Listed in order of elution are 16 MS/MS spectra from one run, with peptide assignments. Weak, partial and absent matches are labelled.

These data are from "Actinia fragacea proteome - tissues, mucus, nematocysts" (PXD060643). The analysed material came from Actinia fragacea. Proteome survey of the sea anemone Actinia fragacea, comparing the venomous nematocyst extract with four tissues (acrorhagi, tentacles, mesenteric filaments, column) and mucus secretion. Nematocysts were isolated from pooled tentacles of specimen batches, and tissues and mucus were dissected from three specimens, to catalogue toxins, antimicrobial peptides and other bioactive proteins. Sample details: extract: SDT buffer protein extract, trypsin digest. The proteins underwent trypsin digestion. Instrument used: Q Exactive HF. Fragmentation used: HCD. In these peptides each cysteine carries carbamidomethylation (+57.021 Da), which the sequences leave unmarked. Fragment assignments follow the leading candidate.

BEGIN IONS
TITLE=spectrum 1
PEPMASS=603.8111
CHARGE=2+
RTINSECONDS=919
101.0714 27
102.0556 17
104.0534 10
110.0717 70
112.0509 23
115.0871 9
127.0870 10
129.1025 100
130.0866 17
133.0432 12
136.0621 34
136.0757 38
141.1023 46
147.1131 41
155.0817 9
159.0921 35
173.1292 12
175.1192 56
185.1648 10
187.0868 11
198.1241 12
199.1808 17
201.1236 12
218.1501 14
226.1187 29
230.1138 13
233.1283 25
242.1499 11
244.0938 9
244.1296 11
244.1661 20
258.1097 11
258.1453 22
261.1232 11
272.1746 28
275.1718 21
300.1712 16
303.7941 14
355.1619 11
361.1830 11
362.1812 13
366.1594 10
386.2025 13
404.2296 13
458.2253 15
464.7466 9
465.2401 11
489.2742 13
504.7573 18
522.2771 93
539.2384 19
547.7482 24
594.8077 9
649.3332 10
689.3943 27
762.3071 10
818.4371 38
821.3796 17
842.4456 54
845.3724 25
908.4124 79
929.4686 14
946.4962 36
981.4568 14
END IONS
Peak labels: y1 +R = 175.1192 | y3 +AD = 361.1830 | y4 +K = 489.2742 | y6 +SL = 689.3943 | y7 +E = 818.4371 | y8 +Q = 946.4962 | y9++ +P = 522.2771 | b2 +YP = 261.1232 | y8-NH3 = 929.4686 | y8-H2O++ = 464.7466 | y8-NH3++ = 465.2401 | a2 = 233.1283 | precursor-H2O++ = 594.8077 | int. PQE = 355.1619 | int. QESL = 458.2253 | Imm-Q = 101.0714 | Imm-E = 102.0556 | Imm-Y = 136.0757
Top candidate: YPQESLKADR
Reliability: 0.98
Share of listed intensity explained: 31%; Observed mass: 1205.608 Da

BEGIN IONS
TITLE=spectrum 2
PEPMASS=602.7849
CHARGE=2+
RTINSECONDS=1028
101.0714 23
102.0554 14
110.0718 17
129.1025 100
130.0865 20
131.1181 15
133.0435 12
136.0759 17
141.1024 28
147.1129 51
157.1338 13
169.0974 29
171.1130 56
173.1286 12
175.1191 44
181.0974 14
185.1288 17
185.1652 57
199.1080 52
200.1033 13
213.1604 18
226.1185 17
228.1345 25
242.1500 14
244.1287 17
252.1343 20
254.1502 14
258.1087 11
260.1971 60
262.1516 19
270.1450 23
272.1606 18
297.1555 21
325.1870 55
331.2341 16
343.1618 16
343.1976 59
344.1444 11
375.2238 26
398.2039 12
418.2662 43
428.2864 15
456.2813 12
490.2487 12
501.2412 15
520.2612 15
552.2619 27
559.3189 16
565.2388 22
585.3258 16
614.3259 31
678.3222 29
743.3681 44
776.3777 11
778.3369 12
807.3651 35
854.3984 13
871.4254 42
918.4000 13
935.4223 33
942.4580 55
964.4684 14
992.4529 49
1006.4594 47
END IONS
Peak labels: y1 +K = 147.1129 | y7 = 778.3369 | b2 +LN = 228.1345 | y1-H2O = 129.1025 | y1-NH3 = 130.0865 | b8-H2O = 854.3984 | Imm-Q = 101.0714 | Imm-C(cam) = 133.0435
Top candidate: LNQAGIDCDAK
Reliability: 0.40
Other possibilities: none of these, 0.60
Observed mass: 1203.555 Da

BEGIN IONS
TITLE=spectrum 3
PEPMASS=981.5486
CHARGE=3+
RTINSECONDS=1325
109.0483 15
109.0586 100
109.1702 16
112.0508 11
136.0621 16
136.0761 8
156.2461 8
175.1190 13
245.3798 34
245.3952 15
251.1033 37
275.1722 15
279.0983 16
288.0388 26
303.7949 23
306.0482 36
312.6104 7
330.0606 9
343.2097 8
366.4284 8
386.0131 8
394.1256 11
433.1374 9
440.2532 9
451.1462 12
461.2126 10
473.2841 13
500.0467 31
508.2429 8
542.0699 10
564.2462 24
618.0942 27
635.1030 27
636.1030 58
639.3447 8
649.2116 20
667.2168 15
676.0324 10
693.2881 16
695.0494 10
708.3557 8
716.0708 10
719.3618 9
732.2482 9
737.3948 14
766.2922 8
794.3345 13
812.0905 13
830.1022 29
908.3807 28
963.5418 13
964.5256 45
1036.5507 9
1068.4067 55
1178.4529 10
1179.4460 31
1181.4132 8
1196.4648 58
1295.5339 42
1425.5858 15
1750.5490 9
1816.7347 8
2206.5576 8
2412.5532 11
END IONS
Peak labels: -
Top candidate: unidentified
Observed mass: 2941.624 Da

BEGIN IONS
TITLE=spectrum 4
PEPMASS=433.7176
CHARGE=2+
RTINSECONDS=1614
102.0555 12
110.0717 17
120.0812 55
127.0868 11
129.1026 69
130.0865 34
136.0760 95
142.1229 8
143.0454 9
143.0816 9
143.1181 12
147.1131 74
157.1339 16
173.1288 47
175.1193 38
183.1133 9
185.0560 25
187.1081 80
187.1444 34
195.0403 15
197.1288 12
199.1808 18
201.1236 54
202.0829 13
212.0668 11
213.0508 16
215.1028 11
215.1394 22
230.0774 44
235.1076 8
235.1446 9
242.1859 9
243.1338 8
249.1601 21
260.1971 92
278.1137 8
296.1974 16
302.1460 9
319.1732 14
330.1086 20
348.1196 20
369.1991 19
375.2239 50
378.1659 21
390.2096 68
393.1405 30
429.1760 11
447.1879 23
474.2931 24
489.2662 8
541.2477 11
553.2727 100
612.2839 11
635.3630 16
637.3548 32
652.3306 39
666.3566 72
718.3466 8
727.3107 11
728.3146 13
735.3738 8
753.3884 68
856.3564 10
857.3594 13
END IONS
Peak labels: y1 +K = 147.1131 | y2 +L = 260.1971 | y3 +D = 375.2239 | y4 +N = 489.2662 | y5 +Y = 652.3306 | b2 +DV = 215.1028 | b3 +Y = 378.1659 | y1-H2O = 129.1026 | y1-NH3 = 130.0865 | y2-H2O = 242.1859 | a2 = 187.1081 | int. YND = 393.1405 | Imm-Y = 136.0760
Top candidate: DVYNDLK
Reliability: 0.75
Other possibilities: none of these, 0.25
Observed mass: 865.421 Da

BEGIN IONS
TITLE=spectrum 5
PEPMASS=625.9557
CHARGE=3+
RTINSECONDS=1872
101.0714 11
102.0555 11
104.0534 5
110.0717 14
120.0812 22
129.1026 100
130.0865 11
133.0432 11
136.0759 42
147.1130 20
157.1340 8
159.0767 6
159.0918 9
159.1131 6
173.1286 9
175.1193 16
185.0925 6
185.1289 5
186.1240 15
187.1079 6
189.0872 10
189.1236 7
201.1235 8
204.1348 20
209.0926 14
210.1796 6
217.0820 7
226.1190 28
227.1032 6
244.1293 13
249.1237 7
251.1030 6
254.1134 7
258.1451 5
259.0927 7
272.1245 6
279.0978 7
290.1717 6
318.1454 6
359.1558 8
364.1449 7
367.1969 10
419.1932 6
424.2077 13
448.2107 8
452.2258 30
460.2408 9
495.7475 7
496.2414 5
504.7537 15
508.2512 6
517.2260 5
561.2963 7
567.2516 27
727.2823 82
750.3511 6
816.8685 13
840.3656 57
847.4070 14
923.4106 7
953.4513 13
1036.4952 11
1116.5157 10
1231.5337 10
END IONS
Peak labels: -
Top candidate: not identified
Observed mass: 1874.845 Da

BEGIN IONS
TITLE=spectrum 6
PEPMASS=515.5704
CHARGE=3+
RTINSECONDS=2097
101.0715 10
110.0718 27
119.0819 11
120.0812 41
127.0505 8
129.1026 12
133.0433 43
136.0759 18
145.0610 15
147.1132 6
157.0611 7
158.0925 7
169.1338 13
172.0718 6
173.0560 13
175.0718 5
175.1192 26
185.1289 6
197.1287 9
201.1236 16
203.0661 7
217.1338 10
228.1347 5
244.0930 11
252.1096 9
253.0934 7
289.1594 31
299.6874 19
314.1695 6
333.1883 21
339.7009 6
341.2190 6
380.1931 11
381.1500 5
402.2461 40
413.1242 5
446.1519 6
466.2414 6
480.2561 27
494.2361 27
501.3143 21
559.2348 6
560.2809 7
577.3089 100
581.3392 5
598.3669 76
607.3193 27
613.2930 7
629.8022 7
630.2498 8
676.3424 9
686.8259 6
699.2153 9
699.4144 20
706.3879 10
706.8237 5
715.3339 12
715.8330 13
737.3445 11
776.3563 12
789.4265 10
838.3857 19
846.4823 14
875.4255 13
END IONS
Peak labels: -
Top candidate: not identified
Observed mass: 1543.689 Da

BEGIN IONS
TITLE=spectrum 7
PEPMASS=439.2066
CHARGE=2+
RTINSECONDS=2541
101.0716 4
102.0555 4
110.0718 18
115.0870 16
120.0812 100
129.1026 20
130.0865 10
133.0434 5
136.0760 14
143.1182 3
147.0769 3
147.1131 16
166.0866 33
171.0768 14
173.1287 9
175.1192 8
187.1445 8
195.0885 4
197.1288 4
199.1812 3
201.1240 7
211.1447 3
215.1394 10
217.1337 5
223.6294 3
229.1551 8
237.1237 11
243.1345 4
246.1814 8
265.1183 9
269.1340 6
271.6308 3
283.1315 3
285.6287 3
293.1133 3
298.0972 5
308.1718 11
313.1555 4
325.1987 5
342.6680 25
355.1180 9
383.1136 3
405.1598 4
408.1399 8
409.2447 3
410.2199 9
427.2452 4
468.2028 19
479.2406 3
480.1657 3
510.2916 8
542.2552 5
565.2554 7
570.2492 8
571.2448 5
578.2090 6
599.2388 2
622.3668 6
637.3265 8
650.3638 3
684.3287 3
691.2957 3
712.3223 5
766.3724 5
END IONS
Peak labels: -
Top candidate: unknown
Observed mass: 876.399 Da

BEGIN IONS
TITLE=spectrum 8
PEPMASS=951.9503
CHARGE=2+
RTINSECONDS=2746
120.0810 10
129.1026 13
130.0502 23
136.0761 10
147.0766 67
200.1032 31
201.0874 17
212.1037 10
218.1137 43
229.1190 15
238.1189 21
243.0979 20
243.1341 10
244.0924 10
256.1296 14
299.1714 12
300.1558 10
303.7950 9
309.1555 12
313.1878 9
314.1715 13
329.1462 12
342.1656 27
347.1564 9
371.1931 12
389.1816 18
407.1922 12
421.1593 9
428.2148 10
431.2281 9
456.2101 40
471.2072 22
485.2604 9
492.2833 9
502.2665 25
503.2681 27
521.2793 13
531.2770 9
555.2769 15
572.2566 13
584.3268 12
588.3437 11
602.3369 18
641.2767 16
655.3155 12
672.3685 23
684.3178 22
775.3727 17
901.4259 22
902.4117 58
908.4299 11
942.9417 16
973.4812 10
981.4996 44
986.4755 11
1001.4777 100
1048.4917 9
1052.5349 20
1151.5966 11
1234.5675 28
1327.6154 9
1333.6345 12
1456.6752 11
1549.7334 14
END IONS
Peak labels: y9 = 981.4996 | y10 +A = 1052.5349 | y11 +V = 1151.5966 | b2-H2O = 212.1037 | precursor-H2O++ = 942.9417 | Imm-F = 120.0810 | Imm-Y = 136.0761
Top candidate: QTGFTGCVATSGPISTYR
Reliability: 0.60
Other possibilities: none of these, 0.40
Observed mass: 1901.886 Da

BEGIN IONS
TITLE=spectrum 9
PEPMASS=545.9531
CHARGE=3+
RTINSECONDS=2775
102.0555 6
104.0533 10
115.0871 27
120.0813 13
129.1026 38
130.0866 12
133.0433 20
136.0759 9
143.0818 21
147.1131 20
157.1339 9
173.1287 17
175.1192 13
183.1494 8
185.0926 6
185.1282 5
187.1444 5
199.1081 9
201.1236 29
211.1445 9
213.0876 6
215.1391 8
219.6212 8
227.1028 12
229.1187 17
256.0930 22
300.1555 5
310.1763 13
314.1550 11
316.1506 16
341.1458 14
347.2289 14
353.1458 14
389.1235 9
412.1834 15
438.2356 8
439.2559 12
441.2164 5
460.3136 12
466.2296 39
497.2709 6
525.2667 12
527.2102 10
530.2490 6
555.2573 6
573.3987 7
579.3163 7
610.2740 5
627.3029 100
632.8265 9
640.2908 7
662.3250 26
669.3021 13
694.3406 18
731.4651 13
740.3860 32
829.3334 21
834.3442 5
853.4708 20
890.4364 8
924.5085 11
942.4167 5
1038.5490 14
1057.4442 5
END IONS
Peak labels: y1 +K = 147.1131 | y3 +SL = 347.2289 | y4 +I = 460.3136 | y5 +I = 573.3987 | y7 +GT = 731.4651 | b7 = 834.3442 | y1-H2O = 129.1026 | y1-NH3 = 130.0866 | Imm-M = 104.0533 | Imm-C(cam) = 133.0433
Top candidate: LKDMCADAGTIISLK
Reliability: 0.90
Share of listed intensity explained: 17%; Observed mass: 1634.837 Da

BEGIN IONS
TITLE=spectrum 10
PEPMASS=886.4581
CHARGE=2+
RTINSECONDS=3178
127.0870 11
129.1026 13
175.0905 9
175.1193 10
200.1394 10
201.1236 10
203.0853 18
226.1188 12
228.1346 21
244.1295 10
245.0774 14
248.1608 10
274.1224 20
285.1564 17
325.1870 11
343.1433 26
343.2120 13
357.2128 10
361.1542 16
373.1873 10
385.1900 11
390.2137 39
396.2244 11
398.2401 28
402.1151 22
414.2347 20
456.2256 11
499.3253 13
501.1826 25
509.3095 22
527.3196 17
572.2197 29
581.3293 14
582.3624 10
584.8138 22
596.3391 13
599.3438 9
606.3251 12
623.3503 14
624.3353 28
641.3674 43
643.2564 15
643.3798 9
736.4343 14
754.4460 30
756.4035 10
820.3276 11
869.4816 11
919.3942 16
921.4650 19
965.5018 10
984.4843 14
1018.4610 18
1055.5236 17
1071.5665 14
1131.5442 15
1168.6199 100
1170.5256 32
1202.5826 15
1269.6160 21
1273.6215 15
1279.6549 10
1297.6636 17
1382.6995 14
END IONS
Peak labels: -
Top candidate: no confident match
Observed mass: 1770.902 Da

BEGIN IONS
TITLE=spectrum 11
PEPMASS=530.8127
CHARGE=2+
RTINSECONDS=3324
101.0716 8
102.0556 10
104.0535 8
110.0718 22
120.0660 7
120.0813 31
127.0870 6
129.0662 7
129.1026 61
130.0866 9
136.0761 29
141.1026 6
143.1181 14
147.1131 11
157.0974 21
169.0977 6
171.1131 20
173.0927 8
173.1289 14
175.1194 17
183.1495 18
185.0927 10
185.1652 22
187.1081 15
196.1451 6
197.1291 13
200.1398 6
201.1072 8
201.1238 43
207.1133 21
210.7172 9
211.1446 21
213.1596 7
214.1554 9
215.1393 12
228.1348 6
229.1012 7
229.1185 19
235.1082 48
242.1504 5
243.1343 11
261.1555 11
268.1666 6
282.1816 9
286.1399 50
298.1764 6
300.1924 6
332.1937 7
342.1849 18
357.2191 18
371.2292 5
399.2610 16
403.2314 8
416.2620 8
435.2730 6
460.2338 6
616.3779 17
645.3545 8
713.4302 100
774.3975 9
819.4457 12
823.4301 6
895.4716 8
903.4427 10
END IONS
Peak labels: y1 +R = 175.1194 | y4 +LAG = 416.2620 | y6 +SI = 616.3779 | y7 +P = 713.4302 | y7++ = 357.2191 | b2 +YA = 235.1082 | b6 = 645.3545 | a2 = 207.1133 | int. LAG = 242.1504 | int. AIP = 282.1816 | int. IPS = 298.1764 | Imm-Y = 136.0761
Top candidate: YAIPSILAGR
Reliability: 0.75
Other possibilities: none of these, 0.25
Observed mass: 1059.611 Da

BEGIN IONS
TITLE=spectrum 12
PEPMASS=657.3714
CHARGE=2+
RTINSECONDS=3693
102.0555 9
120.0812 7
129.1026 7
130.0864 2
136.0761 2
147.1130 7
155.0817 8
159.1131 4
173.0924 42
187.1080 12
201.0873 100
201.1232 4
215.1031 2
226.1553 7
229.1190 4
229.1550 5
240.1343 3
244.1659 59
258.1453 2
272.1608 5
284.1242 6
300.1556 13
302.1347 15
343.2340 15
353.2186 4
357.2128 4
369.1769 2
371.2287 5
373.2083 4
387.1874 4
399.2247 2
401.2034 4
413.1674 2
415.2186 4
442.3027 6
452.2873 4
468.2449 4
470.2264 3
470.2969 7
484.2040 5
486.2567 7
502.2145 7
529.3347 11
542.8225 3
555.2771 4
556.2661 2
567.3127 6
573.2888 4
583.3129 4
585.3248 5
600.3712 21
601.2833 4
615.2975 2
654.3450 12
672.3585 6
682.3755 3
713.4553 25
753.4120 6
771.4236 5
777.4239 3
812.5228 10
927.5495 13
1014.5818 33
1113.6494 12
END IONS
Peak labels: -
Top candidate: unknown
Observed mass: 1312.728 Da

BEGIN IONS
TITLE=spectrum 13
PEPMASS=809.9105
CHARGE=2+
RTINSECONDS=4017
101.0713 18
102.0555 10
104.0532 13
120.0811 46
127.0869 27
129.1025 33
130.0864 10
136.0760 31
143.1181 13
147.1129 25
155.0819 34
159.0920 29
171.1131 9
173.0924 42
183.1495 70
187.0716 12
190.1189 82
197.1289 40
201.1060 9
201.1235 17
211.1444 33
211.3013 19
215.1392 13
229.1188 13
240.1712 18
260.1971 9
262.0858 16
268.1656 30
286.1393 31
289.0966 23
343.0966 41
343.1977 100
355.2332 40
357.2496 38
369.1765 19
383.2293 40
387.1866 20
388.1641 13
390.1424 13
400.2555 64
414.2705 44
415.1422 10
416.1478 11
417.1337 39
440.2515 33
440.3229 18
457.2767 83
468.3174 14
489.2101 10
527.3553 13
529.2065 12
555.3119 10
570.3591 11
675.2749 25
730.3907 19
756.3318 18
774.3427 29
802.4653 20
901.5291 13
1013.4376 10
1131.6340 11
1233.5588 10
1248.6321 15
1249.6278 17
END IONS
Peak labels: -
Top candidate: unidentified
Observed mass: 1617.806 Da

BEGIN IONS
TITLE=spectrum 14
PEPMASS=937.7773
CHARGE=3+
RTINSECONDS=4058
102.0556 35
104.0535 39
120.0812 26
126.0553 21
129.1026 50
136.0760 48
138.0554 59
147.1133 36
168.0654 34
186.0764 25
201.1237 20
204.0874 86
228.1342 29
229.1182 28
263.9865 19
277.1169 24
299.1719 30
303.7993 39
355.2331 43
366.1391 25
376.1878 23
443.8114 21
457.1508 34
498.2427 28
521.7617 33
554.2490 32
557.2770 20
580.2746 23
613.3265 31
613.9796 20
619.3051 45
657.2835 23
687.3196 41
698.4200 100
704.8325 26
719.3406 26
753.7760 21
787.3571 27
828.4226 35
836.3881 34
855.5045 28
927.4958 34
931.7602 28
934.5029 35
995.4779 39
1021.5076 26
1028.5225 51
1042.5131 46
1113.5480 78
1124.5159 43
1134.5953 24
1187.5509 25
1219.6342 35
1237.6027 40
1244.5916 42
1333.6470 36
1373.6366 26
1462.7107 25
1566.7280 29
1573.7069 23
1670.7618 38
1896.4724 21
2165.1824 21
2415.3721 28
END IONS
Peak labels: -
Top candidate: unassigned
Observed mass: 2810.310 Da

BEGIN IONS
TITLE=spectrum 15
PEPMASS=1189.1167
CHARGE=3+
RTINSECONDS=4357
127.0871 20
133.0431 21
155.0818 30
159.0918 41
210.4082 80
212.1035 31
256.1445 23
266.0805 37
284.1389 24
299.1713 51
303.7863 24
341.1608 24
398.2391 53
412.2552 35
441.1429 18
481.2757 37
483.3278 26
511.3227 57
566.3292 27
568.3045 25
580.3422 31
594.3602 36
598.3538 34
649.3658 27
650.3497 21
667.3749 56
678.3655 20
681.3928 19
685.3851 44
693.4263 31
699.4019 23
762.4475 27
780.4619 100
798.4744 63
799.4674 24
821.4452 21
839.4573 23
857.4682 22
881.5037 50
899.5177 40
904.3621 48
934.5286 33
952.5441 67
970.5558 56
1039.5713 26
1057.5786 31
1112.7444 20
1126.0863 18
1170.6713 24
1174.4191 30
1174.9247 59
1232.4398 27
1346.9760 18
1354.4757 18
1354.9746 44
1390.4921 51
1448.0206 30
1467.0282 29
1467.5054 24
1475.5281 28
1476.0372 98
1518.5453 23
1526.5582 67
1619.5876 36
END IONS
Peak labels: -
Top candidate: no reliable match
Observed mass: 3564.328 Da

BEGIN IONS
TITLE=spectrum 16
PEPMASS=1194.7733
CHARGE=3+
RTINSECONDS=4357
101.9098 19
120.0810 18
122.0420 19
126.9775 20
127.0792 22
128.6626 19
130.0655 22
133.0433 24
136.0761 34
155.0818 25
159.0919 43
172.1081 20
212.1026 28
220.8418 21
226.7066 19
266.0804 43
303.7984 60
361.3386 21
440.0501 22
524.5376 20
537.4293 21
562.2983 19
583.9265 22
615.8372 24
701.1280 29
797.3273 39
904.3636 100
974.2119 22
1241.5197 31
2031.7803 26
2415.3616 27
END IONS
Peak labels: -
Top candidate: none found
Observed mass: 3581.298 Da